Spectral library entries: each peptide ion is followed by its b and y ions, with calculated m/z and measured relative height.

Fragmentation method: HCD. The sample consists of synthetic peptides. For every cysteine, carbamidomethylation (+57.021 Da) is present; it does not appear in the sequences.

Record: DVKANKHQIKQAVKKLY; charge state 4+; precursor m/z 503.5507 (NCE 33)
182.08|100 y1, 215.10|29 b2, 276.18|3 y4 2+
295.17|26 y2, 325.72|11 y5 2+, 343.20|3 b3
361.23|9 y6 2+, 397.22|9 b7 2+, 406.92|6 y10 3+
414.23|11 b4, 423.26|23 y3, 425.26|20 y7 2+
430.91|11 b11 3+, 452.61|57 y11 3+, 454.59|11 b12 3+
461.25|11 b8 2+, 489.31|14 y8 2+, 495.31|14 y12 3+
517.79|9 b9 2+, 528.28|3 b5, 530.31|9 b14 3+
533.32|14 y13 3+, 545.85|11 y9 2+, 551.36|29 y4
557.00|69 y14 3+, 573.01|14 b15 3+, 581.84|11 b10 2+
599.70|89 y15 3+, 609.88|14 y10 2+, 610.71|11 b16 3+
650.42|9 y5, 656.37|6 b6, 678.41|14 y11 2+
681.39|3 b12 2+, 721.46|9 y6, 730.92|6 b13 2+
799.48|6 y13 2+, 835.00|6 y14 2+, 849.52|6 y7

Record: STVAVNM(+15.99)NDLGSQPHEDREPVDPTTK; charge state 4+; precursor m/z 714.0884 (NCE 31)
147.11|6 y1, 189.09|20 b2, 248.16|17 y2
288.16|24 b3, 349.21|2 y3, 359.19|37 b4
446.26|100 y4, 458.26|6 b5, 561.29|6 y5
579.29|3 y10 2+, 598.29|7 y16 3+, 635.98|7 y17 3+
643.81|2 y11 2+, 674.32|8 y18 3+, 712.34|12 y12 2+
757.41|6 y7, 760.87|54 y13 2+, 799.36|11 y21 3+
824.90|3 y14 2+, 833.38|2 b8, 868.42|12 y15 2+
896.93|48 y16 2+, 953.47|21 y17 2+, 1010.98|13 y18 2+
1061.49|6 b10, 1068.00|13 y19 2+, 1198.54|2 y21 2+
1204.54|2 b22 2+, 1520.73|2 y13

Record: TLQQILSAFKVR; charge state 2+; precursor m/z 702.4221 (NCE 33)
175.12|10 y1, 215.14|21 b2, 274.19|5 y2
343.20|19 b3, 354.21|1 y6 2+, 402.28|7 y3
410.76|3 y7 2+, 467.30|3 y8 2+, 471.26|23 b4
531.33|4 y9 2+, 549.35|11 y4, 584.34|11 b5
595.36|16 y10 2+, 620.39|18 y5, 651.90|7 y11 2+
697.42|2 b6, 707.42|62 y6, 820.50|100 y7
933.59|56 y8, 1061.65|53 y9, 1189.71|24 y10

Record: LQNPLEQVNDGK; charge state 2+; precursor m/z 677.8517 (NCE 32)
147.11|2 y1, 204.13|15 y2, 242.15|95 b2
319.16|8 y3, 356.19|27 b3, 433.20|26 y4
451.73|1 y8 2+, 453.25|2 b4, 500.26|23 y9 2+
532.27|20 y5, 557.28|11 y10 2+, 621.31|1 y11 2+
660.33|27 y6, 695.37|2 b6, 789.37|31 y7
902.46|14 y8, 999.51|100 y9, 1113.55|63 y10

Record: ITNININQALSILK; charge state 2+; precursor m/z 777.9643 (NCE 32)
147.11|43 y1, 215.14|47 b2, 260.20|75 y2
329.18|95 b3, 373.28|21 y3, 442.27|18 b4
460.31|61 y4, 556.31|24 b5, 573.40|24 y5
644.43|27 y6, 669.39|16 b6, 772.49|13 y7
886.54|77 y8, 982.53|6 b9, 999.62|31 y9
1095.62|7 b10, 1113.66|100 y10, 1226.75|12 y11
1340.79|13 y12

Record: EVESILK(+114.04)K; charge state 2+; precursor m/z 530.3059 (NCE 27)
147.11|17 y1, 229.12|32 b2, 351.73|2 y5 2+
358.16|9 b3, 389.25|38 y2, 416.25|9 y6 2+
445.19|4 b4, 465.78|6 y7 2+, 502.33|91 y3
558.28|2 b5, 615.42|32 y4, 702.45|83 y5
831.49|100 y6, 913.50|3 b7, 930.56|3 y7

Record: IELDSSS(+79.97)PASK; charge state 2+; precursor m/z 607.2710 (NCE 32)
147.11|25 y1, 234.14|16 y2, 243.13|100 b2
402.23|48 y4, 558.28|33 b5, 656.27|9 y6
743.30|22 y7, 858.32|27 y8, 971.41|49 y9
1100.45|16 y10

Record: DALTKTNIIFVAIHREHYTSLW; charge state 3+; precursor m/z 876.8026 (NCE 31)
187.07|73 b2, 205.10|100 y1, 300.16|86 b3
318.18|52 y2, 401.20|70 b4, 485.78|32 b9 2+
506.26|15 y4, 559.32|45 b10 2+, 630.35|24 b6
744.39|31 b7, 756.39|39 y12 2+, 806.38|21 y6
829.93|20 y13 2+, 857.47|68 b8, 912.01|24 b16 2+
970.56|46 b9, 980.54|44 b17 2+, 1000.03|25 y16 2+
1050.55|90 y17 2+, 1062.07|37 b18 2+, 1114.60|69 y18 2+
1117.63|27 b10, 1156.11|20 b20 2+, 1165.13|87 y19 2+
1228.59|39 y9, 1341.67|20 y10

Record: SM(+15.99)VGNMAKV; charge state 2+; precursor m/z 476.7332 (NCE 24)
118.09|6 y1, 235.07|72 b2, 246.18|17 y2
317.22|9 y3, 334.14|17 b3, 391.16|2 b4
418.19|6 b8 2+, 433.22|9 y8 2+, 448.26|7 y4
505.21|2 b5, 562.30|6 y5, 619.32|61 y6
636.25|6 b6, 707.29|13 b7, 718.39|100 y7
835.38|4 b8, 865.43|1 y8

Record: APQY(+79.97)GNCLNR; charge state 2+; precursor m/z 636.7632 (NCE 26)
169.10|6 b2, 175.12|4 y1, 289.16|5 y2
297.16|2 b3, 402.25|3 y3, 540.19|6 b4
552.72|19 y8 2+, 562.28|4 y4, 597.21|2 b5
601.24|100 y9 2+, 676.32|3 y5, 711.25|2 b6
733.34|13 y6, 976.37|18 y7, 984.36|2 b8
1104.43|6 y8